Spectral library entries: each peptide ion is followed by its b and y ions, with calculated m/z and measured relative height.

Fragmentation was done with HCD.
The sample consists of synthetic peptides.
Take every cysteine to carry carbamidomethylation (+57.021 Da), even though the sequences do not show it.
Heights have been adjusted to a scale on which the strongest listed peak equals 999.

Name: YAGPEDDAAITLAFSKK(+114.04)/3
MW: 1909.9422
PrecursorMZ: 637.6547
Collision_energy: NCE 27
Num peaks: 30
235.11 230 b2
292.13 60 b3
312.18 20 y4^2+
347.70 40 y5^2+
389.25 90 y2
404.24 40 y6^2+
454.76 60 y7^2+
476.28 270 y3
511.31 10 y8^2+
518.22 20 b5
623.35 749 y4
633.25 20 b6
694.39 999 y5
697.37 10 y12^2+
748.28 50 b7
761.89 10 y13^2+
807.47 380 y6
810.42 160 y14^2+
819.32 130 b8
838.93 340 y15^2+
874.45 90 y16^2+
890.35 450 b9
908.52 529 y7
1003.44 150 b10
1021.60 100 y8
1092.64 60 y9
1104.48 120 b11
1163.68 20 y10
1278.71 10 y11
1288.61 10 b13

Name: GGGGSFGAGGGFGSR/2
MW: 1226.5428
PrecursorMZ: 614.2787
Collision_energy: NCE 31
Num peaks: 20
115.05 30 b2
172.07 50 b3
175.12 110 y1
229.09 90 b4
262.15 30 y2
316.13 100 b5
319.17 90 y3
456.72 50 y10^2+
463.19 40 b6
466.24 40 y4
500.24 20 y11^2+
523.26 80 y5
580.28 170 y6
591.25 30 b8
637.31 849 y7
708.34 480 y8
765.36 999 y9
912.43 360 y10
999.46 90 y11
1113.51 20 y13

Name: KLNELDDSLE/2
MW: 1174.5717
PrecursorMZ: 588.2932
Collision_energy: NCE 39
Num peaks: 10
148.06 999 y1
242.19 40 b2
261.14 180 y2
356.23 60 b3
458.22 10 b8^2+
485.27 110 b4
598.36 130 b5
713.38 180 b6
828.41 160 b7
915.44 140 b8

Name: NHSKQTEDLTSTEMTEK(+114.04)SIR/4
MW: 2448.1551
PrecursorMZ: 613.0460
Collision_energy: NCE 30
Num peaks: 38
175.12 240 y1
252.11 350 b2
288.20 110 y2
309.19 70 y4^2+
339.14 40 b3
348.67 40 b6^2+
373.71 100 y5^2+
375.24 529 y3
385.52 40 b10^3+
413.20 60 b7^2+
424.24 260 y6^2+
467.24 80 b4
470.71 240 b8^2+
489.76 260 y7^2+
527.25 210 b9^2+
542.27 50 y13^3+
554.28 60 y8^2+
577.78 170 b10^2+
585.28 110 y14^3+
595.29 110 b5
604.80 210 y9^2+
617.37 599 y4
621.29 140 b11^2+
648.32 120 y10^2+
671.82 130 b12^2+
696.34 60 b6
698.84 150 y11^2+
736.34 470 b13^2+
746.42 669 y5
755.38 60 y12^2+
801.86 120 b14^2+
812.90 100 y13^2+
825.38 100 b7
847.46 999 y6
877.42 60 y14^2+
940.41 70 b8
978.50 390 y7
1107.55 120 y8

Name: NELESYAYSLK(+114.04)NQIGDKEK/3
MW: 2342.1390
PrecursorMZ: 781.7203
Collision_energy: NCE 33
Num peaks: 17
147.11 519 y1
244.09 999 b2
357.18 519 b3
404.25 180 y3
576.30 509 y5
643.86 160 y10^2+
689.38 230 y6
768.90 200 y12^2+
804.42 280 y13^2+
817.44 150 y7
885.95 200 y14^2+
929.47 210 y15^2+
931.48 460 y8
993.99 280 y16^2+
1050.53 280 y17^2+
1173.62 350 y9
1373.74 420 y11

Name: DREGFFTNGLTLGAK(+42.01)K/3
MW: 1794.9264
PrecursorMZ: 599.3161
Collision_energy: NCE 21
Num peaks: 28
147.11 70 y1
279.68 50 y5^2+
317.22 50 y2
330.21 120 y6^2+
386.75 30 y7^2+
388.26 70 y3
427.20 50 b7^2+
445.28 729 y4
472.28 50 y9^2+
484.22 10 b8^2+
512.73 290 b9^2+
522.81 50 y10^2+
558.36 440 y5
569.27 150 b10^2+
605.27 70 b5
619.79 270 b11^2+
659.41 999 y6
676.34 60 b12^2+
704.85 20 b13^2+
752.34 150 b6
772.49 90 y7
829.51 160 y8
853.38 100 b7
943.56 70 y9
967.43 60 b8
1024.45 320 b9
1137.53 110 b10
1238.58 20 b11